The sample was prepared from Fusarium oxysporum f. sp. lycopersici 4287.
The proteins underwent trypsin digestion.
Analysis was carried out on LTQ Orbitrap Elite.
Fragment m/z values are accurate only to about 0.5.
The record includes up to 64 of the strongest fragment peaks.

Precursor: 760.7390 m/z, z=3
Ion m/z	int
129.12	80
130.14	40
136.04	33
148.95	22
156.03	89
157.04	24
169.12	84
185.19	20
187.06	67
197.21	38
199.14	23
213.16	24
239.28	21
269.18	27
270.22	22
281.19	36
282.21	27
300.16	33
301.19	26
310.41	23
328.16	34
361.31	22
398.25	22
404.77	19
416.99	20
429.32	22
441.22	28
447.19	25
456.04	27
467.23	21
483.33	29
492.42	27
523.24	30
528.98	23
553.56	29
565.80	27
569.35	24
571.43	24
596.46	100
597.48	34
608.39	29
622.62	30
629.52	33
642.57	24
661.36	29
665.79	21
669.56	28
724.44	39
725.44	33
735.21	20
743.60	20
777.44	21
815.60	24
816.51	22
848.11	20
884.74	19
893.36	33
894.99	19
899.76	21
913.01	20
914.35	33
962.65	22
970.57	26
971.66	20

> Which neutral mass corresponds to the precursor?
A neutral mass of 2279.195 Da follows from (m/z − 1.00728) × 3.

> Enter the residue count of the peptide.
It has 20 residues.

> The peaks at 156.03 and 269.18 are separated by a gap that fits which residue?
Between the peaks lies a gap of 113.15, matching leucine or isoleucine (L/I), for which the residue mass is 113.08.

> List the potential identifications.
EGLPVTADKNWVFVKPTELH
Est. probability: 0.99
Close rivals: none

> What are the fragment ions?
156.03: y1, 169.12: b2-H2O, 187.06: b2, 269.18: y2, 300.16: b3, 398.25: y3, 569.35: a6, 596.46: y5, 597.48: y5 isotope, 661.36: y17 3+, 724.44: y6, 893.36: y15 2+, 970.57: y8, 971.66: y8 isotope

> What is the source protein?
Phosphorylcholine phosphatase (FOXG_09820, A0A0J9VDR3), residues 346 to 365.

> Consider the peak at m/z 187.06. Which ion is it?
m/z 187.06: b2, the first 2 residues (EG), charge 1+.

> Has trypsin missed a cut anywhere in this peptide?
1; cleavage was missed after K9.